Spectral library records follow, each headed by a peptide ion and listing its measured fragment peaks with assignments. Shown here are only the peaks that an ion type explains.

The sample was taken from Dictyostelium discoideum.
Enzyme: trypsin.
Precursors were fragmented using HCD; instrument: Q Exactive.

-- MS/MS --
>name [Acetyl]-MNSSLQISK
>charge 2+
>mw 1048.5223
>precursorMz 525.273
m/z       int       Annotation
=============================
84.045    18        imm. Q-NH3
84.082    21        imm. K-NH3
86.097    76        imm. L/I
87.056    67        imm. N
101.072   19        imm. Q
104.054   90        imm. M
129.103   31        y1-H2O
130.087   7         y1-NH3
146.064   100       a1
147.113   19        y1
173.129   6         internal-SL-CO
174.059   51        b1
174.088   20        internal-NS-CO
184.072   5         internal-NS-H2O
201.124   7         internal-SL
202.083   18        internal-NS
214.155   5         internal-LQ-CO
216.135   8         y2-H2O
234.146   45        y2
242.151   18        internal-LQ
288.101   7         b2
329.182   7         internal-SLQ
347.231   35        y3
357.125   6         b3-H2O
416.216   5         internal-SSLQ
458.265   8         y4-NH3
475.290   16        y4
588.373   22        y5
675.406   26        y6
762.434   19        y7
859.456   15        y8-NH3
876.479   16        y8
Certainty: almost certain, 99%

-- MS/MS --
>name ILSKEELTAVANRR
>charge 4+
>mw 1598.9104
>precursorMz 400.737
m/z       int       Annotation
=============================
173.093   8         internal-TA
175.119   9         y1
199.182   13        a2
394.231   16        y7^2
450.774   11        y8^2
458.592   13        y12^3
499.277   15        y4-NH3
515.295   54        y9^2
570.812   16        y10-H2O^2
579.815   100       y10^2
643.860   12        y11^2
687.380   29        y12^2
770.435   13        y7-NH3
Certainty: almost certain, 99%

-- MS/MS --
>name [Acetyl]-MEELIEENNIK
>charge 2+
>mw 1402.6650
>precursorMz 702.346
m/z       int       Annotation
=============================
102.056   55        imm. E
104.054   16        imm. M
129.103   9         y1-H2O
130.087   8         y1-NH3
146.064   39        a1
147.113   16        y1
174.059   71        b1
199.181   8         internal-LI-CO
215.139   10        internal-EL-CO
227.176   2         internal-LI
229.094   11        internal-NN
231.098   12        internal-EE-CO
241.083   33        internal-EE-H2O
243.135   11        internal-EL
244.093   3         internal-EN
259.093   100       internal-EE
260.197   8         y2
303.102   84        b2
340.125   2         internal-ENN-H2O
342.178   5         internal-NNI
354.167   3         internal-EEL-H2O
356.222   2         internal-ELI
357.214   2         y3-NH3
358.137   9         internal-ENN
372.179   10        internal-EEL
374.239   10        y3
404.148   3         a3
432.145   90        b3
487.180   9         internal-EENN
488.286   17        y4
545.229   21        b4
599.318   6         y5-H2O
617.327   28        y5
728.359   10        y6-H2O
729.348   8         y6-NH3
746.369   73        y6
842.422   3         y7-NH3
859.454   61        y7
972.542   21        y8
1083.571  2         y9-H2O
1101.579  8         y9
1230.621  3         y10
Certainty: almost certain, 99%